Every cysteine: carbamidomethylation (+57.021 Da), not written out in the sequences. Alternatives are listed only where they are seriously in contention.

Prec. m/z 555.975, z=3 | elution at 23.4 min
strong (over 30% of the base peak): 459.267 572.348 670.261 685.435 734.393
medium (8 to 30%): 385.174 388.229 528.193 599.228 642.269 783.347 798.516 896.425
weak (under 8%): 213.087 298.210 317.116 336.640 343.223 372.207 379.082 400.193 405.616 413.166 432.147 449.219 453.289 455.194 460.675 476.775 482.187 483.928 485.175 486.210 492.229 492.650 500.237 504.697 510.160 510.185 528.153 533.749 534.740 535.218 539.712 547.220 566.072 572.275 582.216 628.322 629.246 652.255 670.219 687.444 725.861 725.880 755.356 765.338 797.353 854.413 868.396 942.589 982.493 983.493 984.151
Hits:
1. VVPDAEDAALLLANVR (prob. 0.90)
Modified residues: none | Theoretical neutral mass: 1664.9097 Da | Intensity explained: 53% | Bonds covered: 6 of 15 | From protein: Uncharacterized protein (Amuc_0126, B2ULS6) | Position in protein: 374-389 | Measured neutral mass: 1664.903 Da | Order not fixed by the main ion series: P3-A9, N14-R16
Peaks accounted for:
| m/z | ion |
|---|---|
| 213.087 | int. PD |
| 298.210 | int. ALL |
| 343.223 | y6 2+ |
| 388.229 | y3 |
| 413.166 | int. PDAE |
| 459.267 | y4 |
| 528.193 | int. PDAED |
| 572.348 | y5 |
| 599.228 | int. PDAEDA |
| 685.435 | y6 |
| 725.880 | y14-NH3 2+ |
| 734.393 | y14 2+ |
| 798.516 | y7 |
| 868.396 | b9 |

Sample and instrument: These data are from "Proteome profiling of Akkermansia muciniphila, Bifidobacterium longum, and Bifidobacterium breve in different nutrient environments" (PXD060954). The sample was obtained from Akkermansia muciniphila ATCC BAA-835. Sample conditions: strain: ATCC BAA-835; treatment: monoculture; medium: BHI base medium; material: cell pellet; time: 24 h. Protease for the digest: trypsin. Acquisition instrument: timsTOF Pro.